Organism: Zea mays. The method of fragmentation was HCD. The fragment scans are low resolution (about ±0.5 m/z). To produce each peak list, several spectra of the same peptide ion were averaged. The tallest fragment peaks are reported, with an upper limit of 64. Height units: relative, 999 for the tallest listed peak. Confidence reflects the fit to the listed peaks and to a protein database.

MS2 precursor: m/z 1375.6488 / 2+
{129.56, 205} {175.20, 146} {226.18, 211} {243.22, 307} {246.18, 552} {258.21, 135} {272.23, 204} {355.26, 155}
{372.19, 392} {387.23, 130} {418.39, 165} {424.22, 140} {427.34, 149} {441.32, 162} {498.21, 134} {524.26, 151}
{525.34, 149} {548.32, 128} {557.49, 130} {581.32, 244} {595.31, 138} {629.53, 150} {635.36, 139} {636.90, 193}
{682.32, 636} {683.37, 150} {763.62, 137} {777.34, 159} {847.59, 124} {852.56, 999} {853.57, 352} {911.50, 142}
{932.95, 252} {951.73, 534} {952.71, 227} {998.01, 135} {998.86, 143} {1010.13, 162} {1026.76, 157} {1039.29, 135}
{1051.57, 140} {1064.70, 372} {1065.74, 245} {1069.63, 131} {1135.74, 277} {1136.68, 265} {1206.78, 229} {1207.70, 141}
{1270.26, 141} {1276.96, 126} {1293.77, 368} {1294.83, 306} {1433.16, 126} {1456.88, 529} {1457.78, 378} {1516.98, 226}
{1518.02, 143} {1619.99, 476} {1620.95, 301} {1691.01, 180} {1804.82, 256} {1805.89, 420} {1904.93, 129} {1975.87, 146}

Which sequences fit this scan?
NQESTSEAVNAYYSAALVGLTYGDAR, 99%

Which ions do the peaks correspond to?
175.20 -> y1; 226.18 -> b2-NH3; 243.22 -> b2; 246.18 -> y2; 355.26 -> b3-NH3; 372.19 -> b3; 418.39 -> y4; 441.32 -> b4-H2O; 581.32 -> y5; 629.53 -> b6-H2O; 682.32 -> y6; 683.37 -> y6 isotope; 847.59 -> b8; 852.56 -> y8; 853.57 -> y8 isotope; 951.73 -> y9; 952.71 -> y9 isotope; 1064.70 -> y10; 1065.74 -> y10 isotope; 1135.74 -> y11; 1206.78 -> y12; 1207.70 -> y12 isotope; 1293.77 -> y13; 1294.83 -> y13 isotope; 1456.88 -> y14; 1619.99 -> y15; 1620.95 -> y15 isotope; 1691.01 -> y16; 1804.82 -> y17

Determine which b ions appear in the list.
b2, b3 and b8.

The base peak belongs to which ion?
The peak at m/z 852.56 is y8: the last 8 residues (GLTYGDAR), charge 1+.

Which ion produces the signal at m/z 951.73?
m/z 951.73, ion y9, the last 9 residues (VGLTYGDAR), charge 1+.

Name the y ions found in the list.
y1, y2, y4, y5, y6, y8, y9, y10, y11, y12, y13, y14, y15, y16 and y17.